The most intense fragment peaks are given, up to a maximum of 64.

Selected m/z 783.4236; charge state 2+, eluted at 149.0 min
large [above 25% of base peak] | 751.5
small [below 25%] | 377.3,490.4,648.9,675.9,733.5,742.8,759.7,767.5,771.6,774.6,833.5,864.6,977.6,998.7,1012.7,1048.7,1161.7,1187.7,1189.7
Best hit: [TMT6plex]-FLNEMIAPVM[Oxidation]R - 90%
Chemical formula: C67[13C]4H117N16[15N]O18S2 | Monoisotopic mass: 1564.8308 Da | Explained intensity: 6% | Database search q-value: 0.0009 | Measured neutral mass: 1564.833 Da | Order not fixed by the main ion series: F1-I6, P8-R11
Fragment ions: b6 = 977.6 | b7 = 1048.7 | parent-H2O²⁺ = 774.6

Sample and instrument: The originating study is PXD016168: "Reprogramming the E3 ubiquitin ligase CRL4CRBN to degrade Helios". Sample origin: Homo sapiens. Experimental condition: run type: fraction series; strain: Jurkat; material: cells; health: T-cell acute lymphoblastic leukemia cell line; time: 4 hours; tmt channels: vehicle (DMSO) x3, ALV1 1 µM, ALV2 1 µM; fraction: 17. The digestion used trypsin. The spectra come from Orbitrap Fusion Lumos, and fragmentation was by CID. Expect fragment mass errors of up to 0.5 m/z.